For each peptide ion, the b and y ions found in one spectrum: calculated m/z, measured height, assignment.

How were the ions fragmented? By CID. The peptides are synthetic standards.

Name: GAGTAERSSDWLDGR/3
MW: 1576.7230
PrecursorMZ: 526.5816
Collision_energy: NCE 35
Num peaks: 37
175.119 1 y1
186.087 2 b3
230.629 1 y4 2+
232.140 23 y2
287.135 9 b4
322.162 1 b7 2+
323.669 10 y5 2+
347.167 30 y3
358.172 5 b5
365.678 1 b8 2+
381.182 4 y6 2+
409.194 4 b9 2+
424.698 1 y7 2+
460.251 28 y4
466.707 17 b10 2+
468.215 1 y8 2+
487.215 3 b6
546.265 10 y9 2+
559.747 21 b11 2+
610.786 33 y10 2+
616.289 20 b12 2+
643.316 2 b7
646.305 85 y11 2+
646.331 85 y5
673.802 10 b13 2+
696.829 13 y12 2+
702.313 1 b14 2+
725.339 100 y13 2+
730.348 2 b8
760.858 1 y14 2+
761.358 9 y6
817.380 3 b9
848.390 1 y7
932.407 6 b10
935.422 1 y8
1118.486 1 b11
1220.565 1 y10

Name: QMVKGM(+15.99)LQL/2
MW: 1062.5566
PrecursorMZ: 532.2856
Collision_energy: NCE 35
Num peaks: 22
244.138 2 b4 2+
260.106 26 b2
260.160 26 y2
272.649 1 b5 2+
346.167 1 b6 2+
353.202 1 y6 2+
359.175 12 b3
373.245 16 y3
402.709 33 b7 2+
402.736 33 y7 2+
466.738 100 b8 2+
468.256 2 y8 2+
487.270 6 b4
520.280 3 y4
544.291 1 b5
577.301 20 y5
691.327 5 b6
705.396 29 y6
804.411 47 b7
804.465 47 y7
932.469 3 b8
935.505 1 y8

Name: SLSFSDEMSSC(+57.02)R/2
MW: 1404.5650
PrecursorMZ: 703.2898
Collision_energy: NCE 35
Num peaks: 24
201.123 4 b2
288.155 14 b3
335.150 12 y2
385.152 1 y6 2+
422.182 50 y3
435.224 5 b4
486.181 10 y8 2+
509.214 85 y4
522.256 10 b5
559.716 15 y9 2+
603.232 83 y10 2+
637.283 12 b6
640.254 49 y5
659.774 7 y11 2+
766.325 15 b7
769.297 27 y6
884.324 50 y7
897.366 22 b8
971.356 100 y8
984.398 14 b9
1071.430 4 b10
1118.424 37 y9
1205.456 55 y10
1231.461 6 b11

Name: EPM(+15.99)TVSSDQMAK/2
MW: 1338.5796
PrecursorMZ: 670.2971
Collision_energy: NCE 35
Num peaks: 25
218.150 1 y2
227.103 1 b2
340.158 3 y6 2+
349.190 2 y3
374.138 1 b3
433.208 1 y8 2+
475.186 1 b4
477.249 2 y4
483.732 1 y9 2+
557.249 10 y10 2+
574.254 1 b5
592.276 3 y5
605.776 2 y11 2+
661.286 52 b6
679.308 8 y6
748.318 1 b7
766.340 100 y7
863.345 1 b8
865.408 5 y8
966.456 4 y9
991.404 1 b9
1113.491 1 y10
1122.444 1 b10
1193.481 1 b11
1210.544 1 y11

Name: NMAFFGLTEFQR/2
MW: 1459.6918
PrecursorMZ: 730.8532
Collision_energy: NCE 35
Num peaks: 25
246.091 16 b2
303.178 6 y2
317.128 31 b3
397.214 1 y6 2+
450.246 28 y3
464.196 27 b4
499.259 2 y8 2+
572.793 4 y9 2+
579.289 39 y4
608.311 8 y10 2+
611.265 36 b5
668.286 11 b6
673.832 13 y11 2+
680.336 60 y5
781.370 22 b7
793.420 23 y6
850.442 100 y7
882.418 17 b8
997.510 93 y8
1011.460 13 b9
1144.579 68 y9
1158.529 9 b10
1215.616 41 y10
1286.587 13 b11
1346.656 1 y11

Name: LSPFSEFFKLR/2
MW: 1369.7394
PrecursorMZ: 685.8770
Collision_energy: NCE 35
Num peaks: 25
201.123 1 b2
288.203 1 y2
298.176 1 b3
355.721 1 y5 2+
416.298 1 y3
420.242 1 y6 2+
445.245 1 b4
463.758 2 y7 2+
532.277 1 b5
537.293 2 y8 2+
542.279 1 b9 2+
563.366 3 y4
585.819 100 y9 2+
629.335 12 y10 2+
661.319 1 b6
710.435 4 y5
808.388 1 b7
839.477 3 y6
926.509 8 y7
955.456 1 b8
1073.578 3 y8
1083.551 1 b9
1170.631 5 y9
1196.635 1 b10
1257.663 1 y10

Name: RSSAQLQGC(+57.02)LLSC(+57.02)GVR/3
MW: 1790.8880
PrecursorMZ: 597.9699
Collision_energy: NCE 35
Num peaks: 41
175.119 10 y1
244.140 3 b2
246.123 6 y4 2+
265.638 1 b5 2+
274.187 7 y2
289.639 4 y5 2+
322.180 7 b6 2+
331.172 20 b3
331.209 20 y3
346.181 6 y6 2+
386.209 13 b7 2+
402.210 9 b4
414.720 8 b8 2+
482.739 12 y8 2+
491.239 32 y4
494.735 15 b9 2+
511.250 16 y9 2+
530.268 25 b5
551.277 65 b10 2+
575.279 25 y10 2+
578.271 97 y5
607.819 32 b11 2+
631.821 6 y11 2+
643.352 13 b6
651.335 32 b12 2+
691.356 51 y6
731.350 41 b13 2+
731.369 41 y13 2+
759.861 26 b14 2+
771.411 12 b7
804.440 16 y7
809.395 100 b15 2+
818.401 6 y15 2+
828.432 5 b8
964.470 7 y8
988.463 4 b9
1021.492 17 y9
1101.547 5 b10
1149.550 3 y10
1214.631 1 b11
1262.634 1 y11

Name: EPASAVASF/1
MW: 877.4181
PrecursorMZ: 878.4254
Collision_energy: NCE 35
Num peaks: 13
253.118 1 y2
298.140 3 b3
324.155 2 y3
385.172 2 b4
423.224 6 y4
456.209 15 b5
494.261 3 y5
555.277 74 b6
581.293 15 y6
626.314 100 b7
652.330 5 y7
713.346 70 b8
749.383 2 y8

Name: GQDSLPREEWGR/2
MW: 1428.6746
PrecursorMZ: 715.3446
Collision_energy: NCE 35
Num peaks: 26
232.140 1 y2
301.114 1 b3
388.146 1 b4
418.220 22 y3
442.217 1 b8 2+
465.233 5 y7 2+
501.230 1 b5
521.775 3 y8 2+
547.262 7 y4
565.291 100 y9 2+
598.283 6 b6
599.778 1 b10 2+
622.805 9 y10 2+
628.289 3 b11 2+
676.305 5 y5
686.834 2 y11 2+
754.384 2 b7
832.406 1 y6
883.427 6 b8
929.459 2 y7
1012.469 25 b9
1042.543 1 y8
1129.575 1 y9
1198.549 2 b10
1244.602 1 y10
1255.570 6 b11

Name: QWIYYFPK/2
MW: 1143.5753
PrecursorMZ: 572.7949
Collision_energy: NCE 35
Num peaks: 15
244.166 10 y2
315.145 8 b2
359.184 1 y5 2+
391.234 76 y3
415.726 13 y6 2+
428.229 5 b3
508.766 1 y7 2+
554.297 48 y4
591.293 1 b4
717.361 100 y5
754.356 2 b5
830.445 37 y6
901.424 2 b6
998.477 1 b7
1016.524 1 y7

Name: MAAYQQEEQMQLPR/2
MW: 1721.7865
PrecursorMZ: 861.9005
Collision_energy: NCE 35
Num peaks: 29
272.172 60 y2
274.122 9 b3
385.256 71 y3
437.185 7 b4
451.232 1 y7 2+
513.314 45 y4
565.244 14 b5
579.782 2 y9 2+
643.812 9 y10 2+
644.355 50 y5
693.302 12 b6
725.343 34 y11 2+
760.862 23 y12 2+
772.413 32 y6
796.380 7 y13 2+
822.345 16 b7
901.456 39 y7
951.388 18 b8
1030.499 41 y8
1079.446 24 b9
1158.557 45 y9
1210.487 24 b10
1286.616 28 y10
1338.545 59 b11
1449.679 4 y11
1451.629 100 b12
1520.716 2 y12
1548.682 2 b13
1591.753 1 y13

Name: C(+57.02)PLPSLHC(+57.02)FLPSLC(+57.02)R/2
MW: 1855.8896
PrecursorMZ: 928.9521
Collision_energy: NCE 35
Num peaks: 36
335.150 4 y2
371.175 26 b3
403.205 1 b7 2+
448.234 1 y3
468.228 3 b4
483.220 3 b8 2+
526.754 2 y8 2+
535.266 4 y4
555.260 6 b5
595.284 10 y9 2+
613.296 1 b10 2+
632.318 63 y5
661.823 3 b11 2+
668.344 10 b6
695.342 6 y11 2+
705.339 3 b12 2+
743.868 100 y12 2+
745.403 30 y6
800.410 58 y13 2+
805.403 13 b7
841.896 4 b14 2+
848.937 6 y14 2+
892.471 20 y7
965.433 4 b8
1052.502 29 y8
1112.502 10 b9
1189.561 37 y9
1225.586 31 b10
1302.645 5 y10
1322.638 1 b11
1389.677 6 y11
1409.670 1 b12
1486.729 48 y12
1522.755 1 b13
1599.813 1 y13
1682.785 2 b14

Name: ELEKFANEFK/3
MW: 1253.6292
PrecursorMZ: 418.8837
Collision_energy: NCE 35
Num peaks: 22
147.113 3 y1
212.116 1 y3 2+
243.134 1 b2
269.137 17 y4 2+
294.181 12 y2
304.656 9 y5 2+
324.174 1 b5 2+
359.692 1 b6 2+
372.177 1 b3
378.190 25 y6 2+
416.714 1 b7 2+
423.224 5 y3
442.237 72 y7 2+
481.235 2 b8 2+
500.271 1 b4
506.759 26 y8 2+
537.267 100 y4
554.769 1 b9 2+
563.301 1 y9 2+
608.304 17 y5
647.340 1 b5
755.372 1 y6